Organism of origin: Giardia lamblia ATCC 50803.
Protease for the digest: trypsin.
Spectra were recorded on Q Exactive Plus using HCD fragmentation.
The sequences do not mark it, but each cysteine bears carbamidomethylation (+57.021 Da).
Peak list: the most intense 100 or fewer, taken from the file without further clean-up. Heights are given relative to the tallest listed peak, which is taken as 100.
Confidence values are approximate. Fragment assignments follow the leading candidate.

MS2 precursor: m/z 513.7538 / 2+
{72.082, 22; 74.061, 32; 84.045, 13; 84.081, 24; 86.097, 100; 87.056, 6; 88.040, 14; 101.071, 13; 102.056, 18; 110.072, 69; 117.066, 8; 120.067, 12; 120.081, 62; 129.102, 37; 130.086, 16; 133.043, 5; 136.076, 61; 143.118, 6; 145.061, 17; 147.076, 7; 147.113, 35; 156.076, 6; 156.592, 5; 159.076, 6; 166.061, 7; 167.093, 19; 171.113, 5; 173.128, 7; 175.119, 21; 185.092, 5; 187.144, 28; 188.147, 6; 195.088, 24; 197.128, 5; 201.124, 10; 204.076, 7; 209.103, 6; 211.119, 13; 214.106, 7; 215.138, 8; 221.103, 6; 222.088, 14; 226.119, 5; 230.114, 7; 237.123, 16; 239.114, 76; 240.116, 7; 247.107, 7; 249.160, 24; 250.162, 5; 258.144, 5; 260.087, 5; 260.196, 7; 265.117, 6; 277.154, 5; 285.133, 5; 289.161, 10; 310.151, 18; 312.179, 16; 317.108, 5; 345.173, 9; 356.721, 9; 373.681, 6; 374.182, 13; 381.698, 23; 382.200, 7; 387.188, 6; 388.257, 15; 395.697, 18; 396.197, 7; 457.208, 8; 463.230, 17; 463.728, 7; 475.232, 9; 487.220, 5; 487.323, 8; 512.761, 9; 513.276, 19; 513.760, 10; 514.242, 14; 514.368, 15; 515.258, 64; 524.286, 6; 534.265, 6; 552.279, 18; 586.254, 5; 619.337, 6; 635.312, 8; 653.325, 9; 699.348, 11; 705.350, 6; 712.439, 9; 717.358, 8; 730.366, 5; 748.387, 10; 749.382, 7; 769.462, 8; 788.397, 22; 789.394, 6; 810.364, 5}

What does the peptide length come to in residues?
The peptide is 9 residues long.

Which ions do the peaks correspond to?
237.123 is y2, 374.182 is y3, 475.232 is y4, 717.358 is y6, 788.397 is y7, 463.230 is y8++, 239.114 is b2, 310.151 is b3, 552.279 is b5, 653.325 is b6, 395.697 is b7++, 699.348 is y6-H2O, 221.103 is b2-H2O, 534.265 is b5-H2O, 635.312 is b6-H2O, 74.061 is a1, 211.119 is a2, 524.286 is a5, 209.103 is internal HA, 285.133 is internal HF, 84.045 is Imm-E-H2O, 86.097 is Imm-L/I, 102.056 is Imm-E, 110.072 is Imm-H, 120.081 is Imm-F, 240.116 is b2 isotope, 396.197 is b7++ isotope, 463.728 is y8++ isotope, 789.394 is y7 isotope

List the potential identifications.
THALETHFA (99%)